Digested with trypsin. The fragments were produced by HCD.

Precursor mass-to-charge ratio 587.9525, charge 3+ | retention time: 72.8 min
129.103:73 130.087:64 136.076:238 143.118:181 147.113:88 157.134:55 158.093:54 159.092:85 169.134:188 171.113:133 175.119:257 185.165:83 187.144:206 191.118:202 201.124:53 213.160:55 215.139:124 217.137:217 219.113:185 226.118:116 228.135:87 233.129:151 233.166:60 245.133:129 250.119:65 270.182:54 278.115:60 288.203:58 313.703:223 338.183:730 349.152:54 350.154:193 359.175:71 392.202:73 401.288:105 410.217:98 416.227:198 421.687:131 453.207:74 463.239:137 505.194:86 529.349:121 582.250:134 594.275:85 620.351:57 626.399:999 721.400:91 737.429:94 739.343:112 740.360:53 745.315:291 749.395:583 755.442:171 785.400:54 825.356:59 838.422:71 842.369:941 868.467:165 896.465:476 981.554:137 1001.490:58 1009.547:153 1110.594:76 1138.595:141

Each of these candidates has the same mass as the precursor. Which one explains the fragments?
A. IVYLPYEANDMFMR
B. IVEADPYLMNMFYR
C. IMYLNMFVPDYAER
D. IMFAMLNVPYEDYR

Answer: D
b and y ions that find a matching peak: 3 for A, 3 for B, 2 for C and 11 for D.

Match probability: 99%
Peaks accounted for: 842.369 y6, 338.183 y2, 745.315 y5, 175.119 y1, 136.076 imm(Y), 217.137 a2, 350.154 internal-MFA, 463.239 b4, 582.250 y4, 421.687 y6(2+), 245.133 b2, 505.194 internal-PYED, 594.275 b5, 453.207 y3, 392.202 b3, 359.175 internal-MLN, 158.093 y1-NH3